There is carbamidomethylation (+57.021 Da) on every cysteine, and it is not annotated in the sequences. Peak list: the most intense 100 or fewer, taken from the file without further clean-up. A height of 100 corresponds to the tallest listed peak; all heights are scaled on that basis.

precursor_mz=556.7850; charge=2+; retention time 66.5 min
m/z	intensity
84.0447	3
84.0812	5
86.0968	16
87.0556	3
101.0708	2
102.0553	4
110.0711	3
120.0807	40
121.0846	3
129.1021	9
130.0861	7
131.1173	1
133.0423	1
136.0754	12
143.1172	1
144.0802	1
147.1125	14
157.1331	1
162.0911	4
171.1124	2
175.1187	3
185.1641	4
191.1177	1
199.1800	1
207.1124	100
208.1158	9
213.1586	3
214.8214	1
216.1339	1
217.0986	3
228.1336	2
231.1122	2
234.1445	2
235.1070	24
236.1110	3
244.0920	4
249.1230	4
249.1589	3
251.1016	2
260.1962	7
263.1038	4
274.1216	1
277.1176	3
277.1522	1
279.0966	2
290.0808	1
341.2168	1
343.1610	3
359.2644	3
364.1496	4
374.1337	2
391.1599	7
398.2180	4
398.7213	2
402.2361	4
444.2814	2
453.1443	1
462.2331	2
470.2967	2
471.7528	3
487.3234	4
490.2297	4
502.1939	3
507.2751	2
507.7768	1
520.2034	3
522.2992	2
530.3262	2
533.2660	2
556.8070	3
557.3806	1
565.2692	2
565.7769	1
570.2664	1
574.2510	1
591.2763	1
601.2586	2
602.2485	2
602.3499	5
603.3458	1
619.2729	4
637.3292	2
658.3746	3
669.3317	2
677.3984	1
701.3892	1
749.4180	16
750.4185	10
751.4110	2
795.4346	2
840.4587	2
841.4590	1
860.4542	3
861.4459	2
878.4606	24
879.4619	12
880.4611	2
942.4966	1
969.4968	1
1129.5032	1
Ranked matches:
1. SFEFDQVIK (confidence 99%)
Chemical formula: C52H77N11O16
Calculated monoisotopic mass: 1111.5550 Da
Precursor mass error: +0.4 ppm
Matched intensity: 76%
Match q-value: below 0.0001
Neutral mass: 1111.555 Da
Order not shown by the fragments: S1-F2
Ions assigned:
imm E-H2O	84.0447
imm K-NH3	84.0812
imm L/I	86.0968
imm Q	101.0708
imm E	102.0553
imm F	120.0807
imm F iso1	121.0846
y1-H2O+	129.1021
y1-NH3+	130.0861
y1+	147.1125
internal VI-CO	185.1641
a2+	207.1124
a2+ iso1	208.1158
internal VI	213.1586
b2-H2O+	217.0986
internal QV	228.1336
b2+	235.1070
b2+ iso1	236.1110
internal DQ	244.0920
internal FE-CO	249.1230
y2+	260.1962
internal FE	277.1176
internal QVI	341.2168
internal DQV	343.1610
y3+	359.2644
b3+	364.1496
internal FDQ	391.1599
y4-NH3+	470.2967
y4+	487.3234
internal FDQV	490.2297
internal EFDQ	520.2034
y5+	602.3499
y6+	749.4180
y6+ iso1	750.4185
y7-H2O+	860.4542
y7+	878.4606
y7+ iso1	879.4619
y7+ iso2	880.4611
Likely co-fragmented peptide: FDYLCEYFKPASK/3 at m/z 556.60, with y2+ 234.1445, b2+ 263.1038, y4+ 402.2361, y5+ 530.3262, y6+ 677.3984, y7+ 840.4587, y8+ 969.4968

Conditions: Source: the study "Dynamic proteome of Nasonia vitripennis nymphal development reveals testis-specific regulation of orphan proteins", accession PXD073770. This sample is of Nasonia vitripennis origin. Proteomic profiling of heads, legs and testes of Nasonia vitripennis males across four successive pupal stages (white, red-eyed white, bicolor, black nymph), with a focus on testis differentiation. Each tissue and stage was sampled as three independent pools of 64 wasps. The proteins were cleaved with trypsin. Acquisition was done on Q Exactive HF.